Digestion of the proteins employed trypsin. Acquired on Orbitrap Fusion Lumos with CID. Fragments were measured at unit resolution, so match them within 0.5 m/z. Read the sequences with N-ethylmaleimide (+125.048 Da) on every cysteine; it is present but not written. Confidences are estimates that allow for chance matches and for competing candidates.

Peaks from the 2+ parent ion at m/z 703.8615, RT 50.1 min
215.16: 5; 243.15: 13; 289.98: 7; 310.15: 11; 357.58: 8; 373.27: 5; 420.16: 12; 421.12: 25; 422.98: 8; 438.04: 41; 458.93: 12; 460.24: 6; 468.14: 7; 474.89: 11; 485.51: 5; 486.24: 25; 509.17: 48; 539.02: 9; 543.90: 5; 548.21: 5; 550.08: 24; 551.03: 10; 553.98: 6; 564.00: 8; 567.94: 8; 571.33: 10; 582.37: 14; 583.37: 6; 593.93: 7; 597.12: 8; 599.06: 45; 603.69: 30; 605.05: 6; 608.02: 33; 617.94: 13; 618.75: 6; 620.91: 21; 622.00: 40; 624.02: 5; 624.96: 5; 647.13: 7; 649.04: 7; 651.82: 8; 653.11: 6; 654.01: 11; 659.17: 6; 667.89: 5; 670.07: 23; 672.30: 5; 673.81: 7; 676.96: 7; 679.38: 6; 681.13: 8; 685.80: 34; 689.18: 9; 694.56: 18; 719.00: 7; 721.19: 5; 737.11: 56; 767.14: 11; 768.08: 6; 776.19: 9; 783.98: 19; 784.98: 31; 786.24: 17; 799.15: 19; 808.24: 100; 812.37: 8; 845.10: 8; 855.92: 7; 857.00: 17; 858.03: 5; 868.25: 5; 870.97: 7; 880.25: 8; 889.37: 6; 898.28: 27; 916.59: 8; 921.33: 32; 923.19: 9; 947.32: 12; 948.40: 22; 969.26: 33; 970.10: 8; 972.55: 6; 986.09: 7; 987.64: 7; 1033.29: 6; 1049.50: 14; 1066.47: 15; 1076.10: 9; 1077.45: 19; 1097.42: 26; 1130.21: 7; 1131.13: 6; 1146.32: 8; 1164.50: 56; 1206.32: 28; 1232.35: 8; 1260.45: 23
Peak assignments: 243.15 = b2; 310.15 = y2; 420.16 = y3-H2O; 421.12 = y3-NH3; 438.04 = y3; 468.14 = b4-H2O; 486.24 = b4; 509.17 = y4; 599.06 = b5; 608.02 = y5; 647.13 = y11²⁺; 653.11 = b6-NH3; 670.07 = b6; 694.56 = p-H2O²⁺; 737.11 = y6; 799.15 = b7; 808.24 = y7; 880.25 = b8-H2O; 898.28 = b8; 921.33 = y8; 969.26 = b9; 970.10 = b9 13C; 1049.50 = y9; 1097.42 = b10; 1146.32 = y10-H2O; 1164.50 = y10; 1260.45 = b11
Proposed sequence: IEDQLAEVAQYK
Match probability: 99%
Other candidates: n/a
Elemental formula: C62H99N15O22; Monoisotopic mass: 1405.7089 Da; Intensity explained: 49%; Cleavages seen: 11 of 11; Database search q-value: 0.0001; Order not fixed by the main ion series: none